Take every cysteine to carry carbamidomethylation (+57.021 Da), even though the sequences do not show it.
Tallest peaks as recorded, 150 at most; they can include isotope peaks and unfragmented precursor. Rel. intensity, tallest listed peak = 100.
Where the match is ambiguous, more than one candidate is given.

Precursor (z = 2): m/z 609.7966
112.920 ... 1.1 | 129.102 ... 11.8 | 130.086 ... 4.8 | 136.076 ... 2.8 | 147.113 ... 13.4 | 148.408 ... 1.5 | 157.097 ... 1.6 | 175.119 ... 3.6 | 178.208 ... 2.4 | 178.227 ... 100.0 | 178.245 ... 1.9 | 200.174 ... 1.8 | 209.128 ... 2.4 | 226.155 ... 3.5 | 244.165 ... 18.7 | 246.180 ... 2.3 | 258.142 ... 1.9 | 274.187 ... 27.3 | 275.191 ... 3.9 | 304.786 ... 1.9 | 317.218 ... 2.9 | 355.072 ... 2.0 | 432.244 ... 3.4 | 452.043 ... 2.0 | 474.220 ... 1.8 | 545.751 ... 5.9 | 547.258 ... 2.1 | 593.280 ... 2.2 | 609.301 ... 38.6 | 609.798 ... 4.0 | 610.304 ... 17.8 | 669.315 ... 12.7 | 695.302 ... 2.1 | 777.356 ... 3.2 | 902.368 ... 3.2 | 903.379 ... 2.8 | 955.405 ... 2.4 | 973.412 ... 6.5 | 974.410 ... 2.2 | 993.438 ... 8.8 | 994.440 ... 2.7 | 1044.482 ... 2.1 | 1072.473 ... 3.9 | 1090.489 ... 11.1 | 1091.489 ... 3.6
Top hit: KPSEETDDAVK - 99%
PTMs: none | Monoisotopic mass: 1217.5776 Da | Share of listed intensity explained: 30% | Neutral mass: 1217.579 Da
Peak identities:
147.11: y1
246.18: y2
317.22: y3
432.24: y4
777.36: y7
993.44: y9
1090.49: y10
545.75: y10 2+
226.16: b2
902.37: b8
973.41: b9
1072.47: b10
129.10: y1-H2O
130.09: y1-NH3
209.13: b2-NH3
955.41: b9-H2O
1044.48: a10
609.80: parent 2+
903.38: b8 isotope
974.41: b9 isotope
994.44: y9 isotope
1091.49: y10 isotope

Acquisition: Sample from Arabidopsis thaliana. Recorded for this sample: strain: Col-0; method: IP-MS, 140 min gradient, Orbitrap. Digestion: trypsin. Note that fragmentation was by HCD.